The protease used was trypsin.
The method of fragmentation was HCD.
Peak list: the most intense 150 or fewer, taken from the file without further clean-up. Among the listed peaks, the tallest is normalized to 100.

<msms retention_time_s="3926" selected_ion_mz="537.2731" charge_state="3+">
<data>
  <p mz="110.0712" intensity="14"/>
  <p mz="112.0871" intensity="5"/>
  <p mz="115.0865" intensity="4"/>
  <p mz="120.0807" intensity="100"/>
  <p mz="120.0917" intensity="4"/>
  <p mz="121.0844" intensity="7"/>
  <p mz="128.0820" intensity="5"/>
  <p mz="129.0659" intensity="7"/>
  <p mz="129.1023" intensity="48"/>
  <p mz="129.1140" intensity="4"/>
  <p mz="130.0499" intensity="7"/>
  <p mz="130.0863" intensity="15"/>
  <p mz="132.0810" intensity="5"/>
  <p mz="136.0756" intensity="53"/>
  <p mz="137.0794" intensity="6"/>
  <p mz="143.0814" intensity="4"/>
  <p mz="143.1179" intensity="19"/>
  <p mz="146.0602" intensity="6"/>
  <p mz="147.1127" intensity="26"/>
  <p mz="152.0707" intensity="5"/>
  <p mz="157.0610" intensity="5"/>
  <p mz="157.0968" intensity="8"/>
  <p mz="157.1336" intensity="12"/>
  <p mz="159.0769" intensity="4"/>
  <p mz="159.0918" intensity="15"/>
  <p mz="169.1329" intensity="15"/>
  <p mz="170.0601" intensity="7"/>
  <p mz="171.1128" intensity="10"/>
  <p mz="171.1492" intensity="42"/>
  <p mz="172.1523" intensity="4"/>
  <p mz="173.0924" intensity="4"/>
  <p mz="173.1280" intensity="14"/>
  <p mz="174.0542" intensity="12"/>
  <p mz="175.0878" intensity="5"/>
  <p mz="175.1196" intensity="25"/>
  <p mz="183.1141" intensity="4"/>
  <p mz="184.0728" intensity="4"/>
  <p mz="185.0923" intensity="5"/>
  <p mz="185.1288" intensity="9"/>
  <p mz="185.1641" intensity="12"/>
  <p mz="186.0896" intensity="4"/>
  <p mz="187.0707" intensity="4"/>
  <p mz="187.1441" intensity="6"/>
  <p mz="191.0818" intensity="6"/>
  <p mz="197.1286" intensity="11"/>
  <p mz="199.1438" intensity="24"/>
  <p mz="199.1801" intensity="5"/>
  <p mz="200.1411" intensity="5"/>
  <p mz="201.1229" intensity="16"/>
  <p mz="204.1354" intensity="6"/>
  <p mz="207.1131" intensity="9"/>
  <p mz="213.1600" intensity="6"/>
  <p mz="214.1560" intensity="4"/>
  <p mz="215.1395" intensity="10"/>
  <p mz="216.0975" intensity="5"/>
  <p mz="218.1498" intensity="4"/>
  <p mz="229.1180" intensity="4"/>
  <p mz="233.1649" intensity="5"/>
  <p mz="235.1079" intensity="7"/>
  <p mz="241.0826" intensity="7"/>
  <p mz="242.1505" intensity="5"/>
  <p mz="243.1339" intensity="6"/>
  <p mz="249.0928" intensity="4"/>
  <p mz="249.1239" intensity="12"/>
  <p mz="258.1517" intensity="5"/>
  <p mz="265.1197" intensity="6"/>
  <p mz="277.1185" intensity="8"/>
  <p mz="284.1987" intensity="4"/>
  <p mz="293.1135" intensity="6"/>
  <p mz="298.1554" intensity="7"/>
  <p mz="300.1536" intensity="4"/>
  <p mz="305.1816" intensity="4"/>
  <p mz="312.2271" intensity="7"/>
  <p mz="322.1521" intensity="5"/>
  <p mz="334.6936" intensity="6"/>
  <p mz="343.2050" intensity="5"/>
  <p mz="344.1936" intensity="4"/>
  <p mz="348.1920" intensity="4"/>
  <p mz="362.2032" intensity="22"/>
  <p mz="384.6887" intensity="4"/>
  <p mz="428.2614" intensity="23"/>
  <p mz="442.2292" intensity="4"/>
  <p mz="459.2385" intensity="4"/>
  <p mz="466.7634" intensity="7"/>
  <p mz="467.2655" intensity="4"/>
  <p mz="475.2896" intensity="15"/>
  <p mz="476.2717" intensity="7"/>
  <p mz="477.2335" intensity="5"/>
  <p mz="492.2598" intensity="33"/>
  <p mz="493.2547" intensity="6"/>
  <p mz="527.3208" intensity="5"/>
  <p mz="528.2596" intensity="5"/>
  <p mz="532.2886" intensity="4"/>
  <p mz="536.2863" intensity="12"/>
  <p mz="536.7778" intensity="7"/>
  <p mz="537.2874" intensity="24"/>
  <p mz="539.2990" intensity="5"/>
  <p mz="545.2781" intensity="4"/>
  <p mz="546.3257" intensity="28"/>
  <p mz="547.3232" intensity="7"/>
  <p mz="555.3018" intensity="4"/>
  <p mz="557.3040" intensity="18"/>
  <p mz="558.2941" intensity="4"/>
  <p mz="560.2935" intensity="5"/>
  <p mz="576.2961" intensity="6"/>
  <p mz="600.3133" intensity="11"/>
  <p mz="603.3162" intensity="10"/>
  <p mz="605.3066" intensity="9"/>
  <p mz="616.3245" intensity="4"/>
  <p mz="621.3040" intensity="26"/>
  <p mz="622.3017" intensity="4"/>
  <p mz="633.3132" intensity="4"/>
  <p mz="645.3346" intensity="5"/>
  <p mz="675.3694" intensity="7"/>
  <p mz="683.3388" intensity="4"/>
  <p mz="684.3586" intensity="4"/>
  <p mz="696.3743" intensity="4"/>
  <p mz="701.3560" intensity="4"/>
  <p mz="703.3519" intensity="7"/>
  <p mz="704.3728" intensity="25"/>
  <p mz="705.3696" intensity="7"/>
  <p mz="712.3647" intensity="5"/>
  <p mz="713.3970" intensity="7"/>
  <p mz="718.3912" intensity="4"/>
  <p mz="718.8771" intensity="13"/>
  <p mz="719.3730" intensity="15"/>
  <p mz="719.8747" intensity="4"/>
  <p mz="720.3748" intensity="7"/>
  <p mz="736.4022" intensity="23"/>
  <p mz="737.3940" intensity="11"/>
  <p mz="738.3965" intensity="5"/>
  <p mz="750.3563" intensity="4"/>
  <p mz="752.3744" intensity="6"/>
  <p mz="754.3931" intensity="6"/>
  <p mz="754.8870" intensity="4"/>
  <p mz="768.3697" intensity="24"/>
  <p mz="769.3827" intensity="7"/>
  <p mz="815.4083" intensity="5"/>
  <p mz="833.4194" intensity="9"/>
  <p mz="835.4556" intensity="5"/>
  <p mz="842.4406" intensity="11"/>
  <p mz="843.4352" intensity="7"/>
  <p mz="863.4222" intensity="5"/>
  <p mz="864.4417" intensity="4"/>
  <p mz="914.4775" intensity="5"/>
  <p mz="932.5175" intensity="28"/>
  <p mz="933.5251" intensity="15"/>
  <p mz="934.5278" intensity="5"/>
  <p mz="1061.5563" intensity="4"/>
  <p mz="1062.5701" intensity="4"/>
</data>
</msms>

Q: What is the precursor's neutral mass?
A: 1608.797 Da [(m/z − 1.00728) × 3].

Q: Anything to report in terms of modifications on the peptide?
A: Yes, the peptide carries oxidation on M12.

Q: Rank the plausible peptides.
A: WKVGEIEFEGLM[Oxidation]R
Est. probability: 99%

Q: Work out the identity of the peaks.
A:
y1 175.1196
y2 322.1521
y4 492.2598
y5 621.3040
y6 768.3697
y6^2 384.6887
y12^2 712.3647
b5 600.3133
b6 713.3970
b7 842.4406
y4-64 428.2614
y5-64 557.3040
y6-64 704.3728
y6-18 750.3563
y7-64 833.4194
b2-17 298.1554
b6-17 696.3743
internal GEI 300.1536
imm(R-17) 112.0871
imm(F) 120.0807
imm(R) 129.1140
imm(W) 159.0918
imm(F) 13C 121.0844
y5 13C 622.3017
y6-64 13C 705.3696

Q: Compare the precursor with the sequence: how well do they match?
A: Calculated m/z: 537.2729; error: +0.3 ppm.

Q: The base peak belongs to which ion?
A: m/z 120.0807, ion imm(F), the immonium ion of phenylalanine.